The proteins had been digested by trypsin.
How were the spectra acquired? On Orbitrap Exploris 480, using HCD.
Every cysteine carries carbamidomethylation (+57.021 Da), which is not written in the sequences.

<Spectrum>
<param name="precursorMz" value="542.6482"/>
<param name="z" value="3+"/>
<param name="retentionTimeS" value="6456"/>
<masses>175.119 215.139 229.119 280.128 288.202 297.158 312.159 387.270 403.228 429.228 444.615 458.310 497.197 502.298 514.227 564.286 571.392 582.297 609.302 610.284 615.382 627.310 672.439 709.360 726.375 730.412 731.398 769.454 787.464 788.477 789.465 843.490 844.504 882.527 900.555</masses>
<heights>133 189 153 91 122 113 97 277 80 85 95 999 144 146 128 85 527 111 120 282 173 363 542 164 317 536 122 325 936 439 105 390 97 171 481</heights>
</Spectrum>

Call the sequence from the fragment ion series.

In neutral form, the 3+ precursor at m/z 542.6482 has a mass of 1624.923 Da.

For the y series, read from the C-terminus and start from water plus a proton (19.018):
y1 175.119: +156.101 = R
y2 288.202: +113.083 = L/I
y3 387.270: +99.068 = V
y4 458.310: +71.040 = A
y5 571.392: +113.082 = L/I
y6 672.439: +101.047 = T
y7 787.464: +115.025 = D
y8 900.555: +113.091 = L/I
What is left from the last y ion to MH+: 725.38 = an unread stretch

b series, N-terminal end first, starting from the mass of a proton (1.007):
b? 514.227: +513.220 = an unread stretch
b? 627.310: +113.083 = L/I
b? 726.375: +99.065 = V

From these steps alone: {513.220}LVLDTLAVLR. Any L could be I.

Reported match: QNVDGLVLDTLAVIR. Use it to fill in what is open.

QNVDG weighs 513.218, for the gap of 513.220.
Calculated mass 1624.915 Da; observed 1624.923 Da.

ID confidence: secure, 99%
Peak annotations: {"175.119": "y1", "215.139": "internal TL", "229.119": "internal LD", "288.202": "y2", "387.270": "y3", "458.310": "y4", "497.197": "b5-NH3", "514.227": "b5", "571.392": "y5", "609.302": "b6-H2O", "610.284": "b6-NH3", "627.310": "b6", "672.439": "y6", "709.360": "b7-NH3", "726.375": "b7", "769.454": "y7-H2O", "787.464": "y7", "882.527": "y8-H2O", "900.555": "y8"}